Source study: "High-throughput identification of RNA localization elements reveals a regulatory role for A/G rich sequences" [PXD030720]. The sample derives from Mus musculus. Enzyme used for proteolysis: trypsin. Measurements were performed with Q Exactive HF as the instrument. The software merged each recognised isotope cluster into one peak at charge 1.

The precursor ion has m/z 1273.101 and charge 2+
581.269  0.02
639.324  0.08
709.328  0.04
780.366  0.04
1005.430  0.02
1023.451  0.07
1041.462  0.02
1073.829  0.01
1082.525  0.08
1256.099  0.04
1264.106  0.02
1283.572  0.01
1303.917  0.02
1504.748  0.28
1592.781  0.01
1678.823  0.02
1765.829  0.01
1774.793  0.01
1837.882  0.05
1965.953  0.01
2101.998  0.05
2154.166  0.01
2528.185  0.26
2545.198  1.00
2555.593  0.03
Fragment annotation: 639.324 is y5; 1082.525 is y10; 1504.748 is y14; 1678.823 is y16; 1765.829 is y17; 2101.998 is y20; 581.269 is b6; 709.328 is b7; 780.366 is b8; 1041.462 is b11; 1023.451 is b11-H2O; 1264.106 is parent-H2O 2+; 2545.198 is parent
Hits:
- ETAAAHQASSSPPIDAATAEPYGFR: 90%
Modifications: none | Bonds covered: 8 of 24 | Protein: Microtubule-associated protein 1B (Map1b, P14873) | Protein positions: 1805-1829